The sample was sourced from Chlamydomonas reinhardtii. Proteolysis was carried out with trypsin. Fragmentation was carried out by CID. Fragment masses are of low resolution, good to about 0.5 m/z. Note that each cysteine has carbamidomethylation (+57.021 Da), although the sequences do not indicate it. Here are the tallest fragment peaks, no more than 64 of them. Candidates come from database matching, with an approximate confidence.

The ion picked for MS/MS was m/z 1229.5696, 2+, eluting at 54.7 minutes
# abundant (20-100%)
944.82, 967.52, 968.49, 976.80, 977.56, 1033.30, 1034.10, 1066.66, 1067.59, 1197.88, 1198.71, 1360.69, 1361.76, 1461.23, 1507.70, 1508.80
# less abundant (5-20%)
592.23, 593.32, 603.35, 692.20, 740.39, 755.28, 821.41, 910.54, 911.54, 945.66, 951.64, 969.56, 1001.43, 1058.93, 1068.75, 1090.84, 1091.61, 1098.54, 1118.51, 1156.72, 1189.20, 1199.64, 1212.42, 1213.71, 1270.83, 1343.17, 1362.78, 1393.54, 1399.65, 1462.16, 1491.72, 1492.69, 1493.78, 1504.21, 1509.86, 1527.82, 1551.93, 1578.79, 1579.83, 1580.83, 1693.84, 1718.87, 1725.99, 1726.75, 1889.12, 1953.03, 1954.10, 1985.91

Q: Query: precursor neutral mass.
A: First m/z − 1.00728, then × 2: 2457.125 Da.

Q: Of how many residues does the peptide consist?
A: Peptide length = 21 residues.

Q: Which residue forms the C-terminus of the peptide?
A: It is lysine (K).

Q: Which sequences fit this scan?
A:
1) YDDLPEM[Oxidation]AFYMVGGIHEVVEK | 0.99

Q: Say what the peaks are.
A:
603.35 → y5
740.39 → y6
910.54 → y8
911.54 → y8 isotope
967.52 → y9
968.49 → y9 isotope
976.80 → y17++
1033.30 → y18++
1066.66 → y10
1090.84 → y19++
1098.54 → b9
1156.72 → b20++
1197.88 → y11
1198.71 → y11 isotope
1360.69 → y12
1361.76 → y12 isotope
1491.72 → b12
1492.69 → b12 isotope
1507.70 → y13
1578.79 → y14
1579.83 → y14 isotope
1718.87 → b15
1725.99 → y15

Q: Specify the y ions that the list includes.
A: y5, y6, y8, y9, y10, y11, y12, y13, y14, y15, y17, y18 and y19.

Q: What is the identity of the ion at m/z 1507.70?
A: Identity of m/z 1507.70: y13 - the last 13 residues (FYMVGGIHEVVEK), charge 1+.

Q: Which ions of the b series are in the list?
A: b9, b12, b15 and b20.